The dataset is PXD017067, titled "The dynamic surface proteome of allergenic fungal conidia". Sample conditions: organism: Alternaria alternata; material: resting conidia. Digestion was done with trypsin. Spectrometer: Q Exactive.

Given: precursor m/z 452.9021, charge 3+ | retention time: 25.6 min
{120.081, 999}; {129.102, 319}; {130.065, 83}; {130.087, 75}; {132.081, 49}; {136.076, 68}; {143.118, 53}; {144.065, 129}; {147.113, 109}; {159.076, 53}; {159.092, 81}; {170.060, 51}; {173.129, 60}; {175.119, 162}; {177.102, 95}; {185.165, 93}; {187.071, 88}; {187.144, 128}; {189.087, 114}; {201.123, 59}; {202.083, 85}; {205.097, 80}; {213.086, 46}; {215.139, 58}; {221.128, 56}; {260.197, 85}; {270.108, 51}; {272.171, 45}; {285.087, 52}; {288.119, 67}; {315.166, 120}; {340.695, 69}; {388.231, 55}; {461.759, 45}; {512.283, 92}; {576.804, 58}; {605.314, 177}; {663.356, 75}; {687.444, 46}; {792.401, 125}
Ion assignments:
ion	m/z
y1	175.119
y5(2+)	340.695
y7(2+)	461.759
y8(2+)	512.283
y9(2+)	576.804
y10(2+)	605.314
b2	205.097
y5-17	663.356
y6-17	792.401
a2	177.102
internal GE-28	159.076
internal GE	187.071
internal TI-28	187.144
internal TI	215.139
internal GET-18	270.108
internal GET	288.119
imm. F	120.081
Likeliest peptide: FGETIETFRTR (very strong)
PTMs: none; Elemental formula: C60H93N17O19; Calculated monoisotopic mass: 1355.6834 Da; Error: +0.8 ppm; Intensity explained: 56%; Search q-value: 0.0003; Order not fixed by the main ion series: I5-E6, T7-T10